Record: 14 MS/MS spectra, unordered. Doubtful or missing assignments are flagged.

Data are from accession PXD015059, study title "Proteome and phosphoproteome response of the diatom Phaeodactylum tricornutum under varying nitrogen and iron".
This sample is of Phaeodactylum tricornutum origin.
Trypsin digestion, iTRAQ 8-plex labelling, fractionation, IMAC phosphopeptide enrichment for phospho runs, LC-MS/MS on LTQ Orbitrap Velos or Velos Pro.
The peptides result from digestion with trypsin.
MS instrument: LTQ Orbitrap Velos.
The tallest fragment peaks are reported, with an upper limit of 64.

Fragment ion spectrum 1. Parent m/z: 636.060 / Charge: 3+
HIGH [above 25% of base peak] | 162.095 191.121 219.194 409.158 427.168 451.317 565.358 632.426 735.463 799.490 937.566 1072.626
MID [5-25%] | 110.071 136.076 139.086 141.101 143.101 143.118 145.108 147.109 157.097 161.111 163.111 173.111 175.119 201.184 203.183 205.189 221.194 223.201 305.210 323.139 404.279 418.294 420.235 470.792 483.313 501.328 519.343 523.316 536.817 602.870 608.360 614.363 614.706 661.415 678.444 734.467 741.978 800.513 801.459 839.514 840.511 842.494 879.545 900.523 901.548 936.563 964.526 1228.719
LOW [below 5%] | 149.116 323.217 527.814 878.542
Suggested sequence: [+304.2054]-LTLPATGGGVGLNK[+304.2054] (prob. 0.99)
Bond coverage: 9 of 13
Peak assignments: b3 (632.43), y4 (735.46), y2 (565.36), y1 (451.32), b9 (1072.63), whole tag (305.21), b1 (418.29), b5 (800.51), b2 (519.34), y3 (678.44), y3-NH3 (661.42), b2-H2O (501.33), b11 (1228.72)

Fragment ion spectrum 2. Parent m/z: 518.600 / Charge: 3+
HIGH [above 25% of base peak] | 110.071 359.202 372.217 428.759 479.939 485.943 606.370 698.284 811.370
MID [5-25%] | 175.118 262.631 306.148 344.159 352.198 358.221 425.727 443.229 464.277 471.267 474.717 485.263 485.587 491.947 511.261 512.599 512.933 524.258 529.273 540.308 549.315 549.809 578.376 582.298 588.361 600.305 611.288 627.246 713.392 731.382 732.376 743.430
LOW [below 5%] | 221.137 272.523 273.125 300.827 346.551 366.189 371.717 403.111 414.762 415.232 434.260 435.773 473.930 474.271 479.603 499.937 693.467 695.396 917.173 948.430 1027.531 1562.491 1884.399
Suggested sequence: [+304.2054]-STIHLATS[+79.9663]PSR (prob. 0.85) or [+304.2054]-STIHLAT[+79.9663]SPSR (prob. 0.05)
Bond coverage: 6 of 10
Peak assignments (first sequence): b4²⁺ (372.22), p-H3PO4³⁺ (485.94), b3 (606.37), imm(H) (110.07), y3 (359.20), b5²⁺ (428.76), y6 (698.28), y7 (811.37), y8²⁺ (474.72), b6²⁺ (464.28), y6-H3PO4 (600.31), p-NH3³⁺ (512.93), b8-H3PO4²⁺ (549.32), y7-H3PO4 (713.39), p-H2O³⁺ (512.60), b4 (743.43), internal TIH (352.20), y8-H3PO4²⁺ (425.73), y5-H3PO4 (529.27), y1 (175.12), a3 (578.38), b3-H2O (588.36), y5 (627.25), y8 (948.43)

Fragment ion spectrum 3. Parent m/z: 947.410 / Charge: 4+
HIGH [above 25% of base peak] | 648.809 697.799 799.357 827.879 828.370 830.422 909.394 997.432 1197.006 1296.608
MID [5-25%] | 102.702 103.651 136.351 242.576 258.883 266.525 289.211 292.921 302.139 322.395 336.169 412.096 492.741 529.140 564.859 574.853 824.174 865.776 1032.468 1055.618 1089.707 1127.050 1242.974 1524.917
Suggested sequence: [+304.2054]-M[+15.9949]FTIHDM[+15.9949]GDNVGYTSEEEPGNES[+79.9663]PSELTAGR (prob. 0.55)
Peak assignments: y13²⁺ (697.80), y13-H3PO4²⁺ (648.81), b13²⁺ (909.39), b11²⁺ (799.36), b18²⁺ (1197.01), b12²⁺ (827.88), y9 (997.43), y13-H3PO4 (1296.61), y8 (830.42)

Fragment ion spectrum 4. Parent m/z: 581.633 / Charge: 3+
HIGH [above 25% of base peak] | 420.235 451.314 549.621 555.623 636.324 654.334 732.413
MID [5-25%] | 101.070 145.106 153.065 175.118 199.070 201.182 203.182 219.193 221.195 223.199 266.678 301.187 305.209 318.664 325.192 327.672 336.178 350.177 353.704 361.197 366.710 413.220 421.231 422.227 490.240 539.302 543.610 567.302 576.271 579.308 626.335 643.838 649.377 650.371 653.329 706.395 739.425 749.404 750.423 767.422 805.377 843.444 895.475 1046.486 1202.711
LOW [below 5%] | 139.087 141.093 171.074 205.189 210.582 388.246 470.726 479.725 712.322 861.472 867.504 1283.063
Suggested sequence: [+304.2054]-DFSIQTS[+79.9663]EK[+304.2054] (prob. 0.95)
Bond coverage: 6 of 8
Peak assignments: b3 (654.33), b3-H2O (636.32), y1 (451.31), b1 (420.24), b4 (767.42), b2 (567.30), y4-H3PO4 (750.42), b5 (895.48), b4-H2O (749.40), y3-H3PO4 (649.38), a4 (739.43), whole tag (305.21), imm(Q) (101.07), a3 (626.34), y3-H3PO4²⁺ (325.19), y5-H2O²⁺ (479.73)

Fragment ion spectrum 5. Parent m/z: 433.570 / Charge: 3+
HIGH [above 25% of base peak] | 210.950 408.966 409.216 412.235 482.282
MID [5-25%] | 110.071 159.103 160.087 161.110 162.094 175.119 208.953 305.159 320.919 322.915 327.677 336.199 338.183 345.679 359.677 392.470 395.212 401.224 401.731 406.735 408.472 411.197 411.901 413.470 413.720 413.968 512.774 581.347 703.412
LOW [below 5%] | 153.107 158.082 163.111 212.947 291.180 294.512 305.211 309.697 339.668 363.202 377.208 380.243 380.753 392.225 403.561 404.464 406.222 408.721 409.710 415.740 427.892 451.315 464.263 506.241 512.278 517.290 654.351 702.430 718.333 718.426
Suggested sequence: [+304.2054]-EM[+15.9949]HVGHLR (prob. 0.60)
Peak assignments: p-CH4SO³⁺ (412.24), b4²⁺ (409.22), y4 (482.28), b3²⁺ (359.68), y5 (581.35), imm(H) (110.07), y1 (175.12), b2-CH4SO (517.29), b3-CH4SO (654.35), y5²⁺ (291.18), p-NH3³⁺ (427.89), whole tag (305.21)

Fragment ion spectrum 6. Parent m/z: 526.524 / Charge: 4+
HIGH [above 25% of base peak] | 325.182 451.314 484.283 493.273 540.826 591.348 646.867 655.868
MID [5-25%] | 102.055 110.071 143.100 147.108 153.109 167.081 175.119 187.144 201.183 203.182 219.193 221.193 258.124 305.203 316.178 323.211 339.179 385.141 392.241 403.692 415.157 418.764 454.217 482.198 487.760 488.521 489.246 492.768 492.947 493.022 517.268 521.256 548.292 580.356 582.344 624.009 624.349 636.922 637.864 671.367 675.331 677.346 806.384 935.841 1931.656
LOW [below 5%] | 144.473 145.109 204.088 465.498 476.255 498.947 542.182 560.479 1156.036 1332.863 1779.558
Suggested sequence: [+304.2054]-SS[+79.9663]SFETLMTQRK[+304.2054] (prob. 0.65) or [+304.2054]-SSS[+79.9663]FETLMTQRK[+304.2054] (prob. 0.30)
Peak assignments (first sequence): y7²⁺ (591.35), y5²⁺ (484.28), y6²⁺ (540.83), y8²⁺ (655.87), y1 (451.31), y8-H2O²⁺ (646.87), b1 (392.24), y4²⁺ (418.76), b3-H3PO4 (548.29), imm(E) (102.06), y7-H2O²⁺ (582.34)

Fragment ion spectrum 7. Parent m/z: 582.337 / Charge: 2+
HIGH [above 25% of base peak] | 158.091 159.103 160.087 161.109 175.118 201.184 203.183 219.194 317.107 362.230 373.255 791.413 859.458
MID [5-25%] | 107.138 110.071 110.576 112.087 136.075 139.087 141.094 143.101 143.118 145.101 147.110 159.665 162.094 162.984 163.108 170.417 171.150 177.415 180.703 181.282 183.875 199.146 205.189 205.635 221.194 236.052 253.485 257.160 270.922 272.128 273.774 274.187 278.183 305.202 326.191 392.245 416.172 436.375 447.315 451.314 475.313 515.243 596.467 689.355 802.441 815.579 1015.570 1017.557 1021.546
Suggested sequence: [+304.2054]-GISGGDVVR (prob. 0.98)
Bond coverage: 5 of 8
Peak assignments: y1 (175.12), y3 (373.26), b6 (791.41), b1 (362.23), internal SGGD (317.11), y1-NH3 (158.09), y2-NH3 (257.16), y7 (689.36), imm(R-NH3) (112.09), b2 (475.31), a2 (447.32), y8 (802.44), y2 (274.19)

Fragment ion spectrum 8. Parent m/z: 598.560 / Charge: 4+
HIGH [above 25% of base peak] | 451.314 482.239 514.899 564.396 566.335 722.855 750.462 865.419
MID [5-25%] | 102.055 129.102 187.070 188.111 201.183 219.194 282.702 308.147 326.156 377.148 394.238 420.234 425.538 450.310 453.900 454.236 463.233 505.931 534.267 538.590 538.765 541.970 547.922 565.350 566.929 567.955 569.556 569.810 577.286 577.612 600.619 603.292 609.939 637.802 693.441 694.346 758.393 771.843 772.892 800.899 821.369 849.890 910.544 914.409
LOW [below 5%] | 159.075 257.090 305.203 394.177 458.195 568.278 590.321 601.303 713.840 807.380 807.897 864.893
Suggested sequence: [+304.2054]-DSFERHES[+79.9663]LGVGEIK[+304.2054] (prob. 0.98)
Bond coverage: 9 of 14
Peak assignments: y1 (451.31), b10-H3PO4²⁺ (722.86), y2 (564.40), y4 (750.46), b13-H3PO4²⁺ (865.42), b10³⁺ (514.90), b10²⁺ (771.84), b9-H3PO4²⁺ (694.35), b8-H3PO4²⁺ (637.80), y2²⁺ (282.70), b12-H3PO4²⁺ (800.90), b13²⁺ (914.41), b13³⁺ (609.94), internal GE (187.07), b11²⁺ (821.37), b1 (420.23), b12²⁺ (849.89), b12³⁺ (566.93), b6²⁺ (538.77), imm(E) (102.06), b7²⁺ (603.29), b11³⁺ (547.92), y3 (693.44), b8³⁺ (458.20), internal GE-CO (159.08)

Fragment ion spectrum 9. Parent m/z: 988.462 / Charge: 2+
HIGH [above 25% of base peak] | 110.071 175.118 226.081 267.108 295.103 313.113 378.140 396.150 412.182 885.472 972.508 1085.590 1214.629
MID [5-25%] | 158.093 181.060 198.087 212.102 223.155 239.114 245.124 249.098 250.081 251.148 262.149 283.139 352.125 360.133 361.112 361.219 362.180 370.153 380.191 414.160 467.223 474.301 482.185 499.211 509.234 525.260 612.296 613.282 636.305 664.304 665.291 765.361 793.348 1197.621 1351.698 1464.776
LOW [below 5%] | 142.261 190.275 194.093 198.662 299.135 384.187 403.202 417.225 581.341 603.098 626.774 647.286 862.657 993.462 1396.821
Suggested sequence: [+42.0106]-S[+79.9663]NSTLHEISPNAEIVSR (prob. 0.80) or [+42.0106]-SNS[+79.9663]TLHEISPNAEIVSR (prob. 0.10) or [+42.0106]-SNST[+79.9663]LHEISPNAEIVSR (prob. 0.05)
Peak assignments (first sequence): imm(H) (110.07), b2-H3PO4 (226.08), internal HE (267.11), y10 (1085.59), y9 (972.51), y11 (1214.63), y1 (175.12), internal PNAE (412.18), b3-H3PO4 (313.11), y8 (885.47), internal PN (212.10), b4-H3PO4 (414.16), y12 (1351.70), internal HE-CO (239.11), internal LHE (380.19), b6-H3PO4 (664.30), y4 (474.30), b7-H3PO4 (793.35), y2-NH3 (245.12), internal LHE-H2O (362.18), internal LH (251.15), internal PNA (283.14), internal HE-H2O (249.10), y1-NH3 (158.09), y2 (262.15), y3 (361.22), y11-NH3 (1197.62), internal HEIS (467.22), internal LH-CO (223.16), y13 (1464.78), b9-H3PO4 (993.46), internal SPN (299.14)

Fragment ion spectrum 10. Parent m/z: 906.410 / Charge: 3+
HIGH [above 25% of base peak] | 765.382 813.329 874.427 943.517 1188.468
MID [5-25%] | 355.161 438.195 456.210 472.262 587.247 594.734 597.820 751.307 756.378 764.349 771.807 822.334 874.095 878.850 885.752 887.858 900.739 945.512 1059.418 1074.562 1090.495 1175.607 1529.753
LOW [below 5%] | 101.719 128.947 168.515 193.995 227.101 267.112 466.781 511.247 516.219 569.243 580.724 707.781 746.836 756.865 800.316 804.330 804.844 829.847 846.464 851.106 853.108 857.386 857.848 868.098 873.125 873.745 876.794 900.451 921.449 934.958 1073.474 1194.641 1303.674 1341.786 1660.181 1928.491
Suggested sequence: [+42.0106]-SHGDRSS[+79.9663]PLEPEQTMPSGTIEIAR (prob. 0.55) or [+42.0106]-S[+79.9663]HGDRSSPLEPEQTMPSGTIEIAR (prob. 0.20) or [+42.0106]-SHGDRS[+79.9663]SPLEPEQTMPSGTIEIAR (prob. 0.10)
Peak assignments (first sequence): y9 (943.52), b10 (1188.47), y14²⁺ (765.38), b14-H2O²⁺ (813.33), b10²⁺ (594.73), y9²⁺ (472.26), internal PEQ (355.16), y11 (1175.61), y10 (1074.56), b14²⁺ (822.33), y14 (1529.75), b13²⁺ (771.81), b9 (1059.42), b10-H3PO4 (1090.50), b15²⁺ (887.86), b7-H3PO4 (751.31), b15-H2O²⁺ (878.85), internal PEQTM (587.25), internal PEQT (456.21), p-NH3³⁺ (900.74), y14-H2O²⁺ (756.38), y14-NH3²⁺ (756.87), y12 (1303.67), p-H3PO4³⁺ (873.75), b12²⁺ (707.78), y8 (846.46), internal EP (227.10), y17²⁺ (934.96), b2 (267.11)

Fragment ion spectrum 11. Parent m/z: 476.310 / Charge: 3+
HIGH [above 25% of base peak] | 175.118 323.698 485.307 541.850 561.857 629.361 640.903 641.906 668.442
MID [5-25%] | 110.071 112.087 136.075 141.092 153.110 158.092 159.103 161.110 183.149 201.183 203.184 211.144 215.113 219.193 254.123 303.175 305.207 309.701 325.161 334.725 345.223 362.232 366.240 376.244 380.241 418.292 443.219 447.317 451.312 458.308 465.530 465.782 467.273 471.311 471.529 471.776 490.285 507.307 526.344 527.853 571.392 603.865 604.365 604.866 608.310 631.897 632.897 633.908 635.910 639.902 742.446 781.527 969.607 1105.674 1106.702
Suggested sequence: [+304.2054]-AGGRIPLIIGR (prob. 0.99)
Bond coverage: 8 of 10
Peak assignments: y6 (668.44), b4²⁺ (323.70), y1 (175.12), b7²⁺ (485.31), b4-NH3 (629.36), b8²⁺ (541.85), b1 (376.24), y4 (458.31), y7 (781.53), imm(R-NH3) (112.09), y5 (571.39), y1-NH3 (158.09), y6²⁺ (334.73), y3 (345.22), y2-NH3 (215.11), y10²⁺ (526.34), b5-NH3 (742.45), b5²⁺ (380.24), internal IP-CO (183.15), internal IP (211.14), b3 (490.29), b7 (969.61)

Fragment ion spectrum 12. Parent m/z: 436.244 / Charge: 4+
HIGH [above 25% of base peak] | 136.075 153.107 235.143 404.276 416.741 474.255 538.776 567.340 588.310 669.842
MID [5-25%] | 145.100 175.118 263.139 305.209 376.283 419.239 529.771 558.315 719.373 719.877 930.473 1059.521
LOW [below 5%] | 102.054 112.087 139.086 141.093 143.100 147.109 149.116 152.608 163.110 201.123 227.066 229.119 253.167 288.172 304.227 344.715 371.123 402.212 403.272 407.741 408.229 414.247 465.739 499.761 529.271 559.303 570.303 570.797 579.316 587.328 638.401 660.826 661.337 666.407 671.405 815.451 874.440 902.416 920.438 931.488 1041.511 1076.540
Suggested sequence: [+304.2054]-VYVEDGSLRPFR (prob. 0.99)
Bond coverage: 9 of 11
Peak assignments: y9²⁺ (538.78), imm(Y) (136.08), b1 (404.28), y7²⁺ (416.74), y10²⁺ (588.31), y11²⁺ (669.84), y8²⁺ (474.26), b2 (567.34), internal YV-CO (235.14), whole tag (305.21), y3 (419.24), y9-H2O²⁺ (529.77), y1 (175.12), internal YV (263.14), a1 (376.28), y8-NH3 (930.47), y4-NH3 (558.32), y9-NH3 (1059.52), y7-NH3 (815.45), internal SL (201.12), imm(E) (102.05), b3 (666.41), y5-NH3 (671.41), internal VE (229.12), y5²⁺ (344.72), y3-NH3 (402.21), y7-NH3²⁺ (408.23), y8-NH3²⁺ (465.74), y11-NH3²⁺ (661.34), imm(R-NH3) (112.09), y7-H2O²⁺ (407.74), y9 (1076.54), y11-H2O²⁺ (660.83), internal GSLR (414.25), y4²⁺ (288.17)

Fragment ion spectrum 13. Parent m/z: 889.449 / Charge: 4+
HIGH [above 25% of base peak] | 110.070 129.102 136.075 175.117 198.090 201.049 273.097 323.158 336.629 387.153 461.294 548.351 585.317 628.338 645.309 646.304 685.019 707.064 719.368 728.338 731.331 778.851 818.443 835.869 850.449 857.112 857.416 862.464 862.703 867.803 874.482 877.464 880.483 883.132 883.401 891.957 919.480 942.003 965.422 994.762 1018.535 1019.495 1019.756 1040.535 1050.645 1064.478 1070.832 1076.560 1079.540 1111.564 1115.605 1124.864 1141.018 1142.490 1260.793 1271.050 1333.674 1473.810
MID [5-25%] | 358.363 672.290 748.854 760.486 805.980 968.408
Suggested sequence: [+304.2054]-K[+304.2054]Y[+79.9663]PVVSTGDDTEVAAEDAVTVVEQTSR (prob. 0.50) or [+304.2054]-K[+304.2054]YPVVS[+79.9663]TGDDTEVAAEDAVTVVEQTSR (prob. 0.25) or [+304.2054]-K[+304.2054]YPVVST[+79.9663]GDDTEVAAEDAVTVVEQTSR (prob. 0.05)
Peak assignments (first sequence): y8 (919.48), imm(Y) (136.08), y6 (719.37), b13²⁺ (1040.54), y9 (1018.54), b15²⁺ (1111.56), y7 (818.44), y12 (1333.67), y1 (175.12), internal AAED (387.15)

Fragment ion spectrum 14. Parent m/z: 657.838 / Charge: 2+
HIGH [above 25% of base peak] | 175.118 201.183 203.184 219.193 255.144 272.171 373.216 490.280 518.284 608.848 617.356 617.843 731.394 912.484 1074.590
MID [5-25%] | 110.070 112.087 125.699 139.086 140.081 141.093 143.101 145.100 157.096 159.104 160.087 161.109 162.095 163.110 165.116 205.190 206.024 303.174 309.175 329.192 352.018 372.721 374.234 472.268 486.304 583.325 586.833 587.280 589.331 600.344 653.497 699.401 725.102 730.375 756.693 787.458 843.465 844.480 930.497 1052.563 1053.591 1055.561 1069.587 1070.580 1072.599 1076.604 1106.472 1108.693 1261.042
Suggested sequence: [+304.2054]-S[+79.9663]GSVNITPR (prob. 0.95)
Bond coverage: 6 of 8
Peak assignments: y2-NH3 (255.14), b5-H3PO4 (731.39), y1 (175.12), y2 (272.17), p-H3PO4²⁺ (608.85), b3-H3PO4 (518.28), b4-H3PO4 (617.36), y3 (373.22), y8 (843.47), y5 (600.34), b6-H3PO4 (844.48), imm(R-NH3) (112.09), y4 (486.30)